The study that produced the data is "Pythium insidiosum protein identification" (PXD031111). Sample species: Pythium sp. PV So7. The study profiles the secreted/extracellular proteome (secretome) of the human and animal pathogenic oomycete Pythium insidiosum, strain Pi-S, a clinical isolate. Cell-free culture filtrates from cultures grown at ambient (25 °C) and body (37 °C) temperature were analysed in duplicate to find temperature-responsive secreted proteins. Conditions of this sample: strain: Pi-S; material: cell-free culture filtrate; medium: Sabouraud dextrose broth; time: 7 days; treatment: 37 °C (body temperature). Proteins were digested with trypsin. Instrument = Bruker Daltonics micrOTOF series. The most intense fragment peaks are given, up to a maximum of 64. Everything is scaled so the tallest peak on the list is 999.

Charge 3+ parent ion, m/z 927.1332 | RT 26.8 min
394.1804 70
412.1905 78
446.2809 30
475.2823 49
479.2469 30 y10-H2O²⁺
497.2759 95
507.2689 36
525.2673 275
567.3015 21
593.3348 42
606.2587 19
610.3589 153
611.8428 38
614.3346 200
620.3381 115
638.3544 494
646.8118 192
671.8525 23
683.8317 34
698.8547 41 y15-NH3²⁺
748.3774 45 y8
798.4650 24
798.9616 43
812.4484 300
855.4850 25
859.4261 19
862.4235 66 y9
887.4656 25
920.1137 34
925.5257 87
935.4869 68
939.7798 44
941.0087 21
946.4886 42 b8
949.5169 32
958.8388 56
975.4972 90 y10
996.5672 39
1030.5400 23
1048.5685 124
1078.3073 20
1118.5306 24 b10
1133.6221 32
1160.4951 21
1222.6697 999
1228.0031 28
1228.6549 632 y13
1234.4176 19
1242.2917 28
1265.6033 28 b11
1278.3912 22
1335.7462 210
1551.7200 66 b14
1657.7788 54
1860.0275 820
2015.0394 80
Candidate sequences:
* [+57.0215]-LVGFVNC[+57.0215]VDGFTGQPGVINGASDTIGK (very low)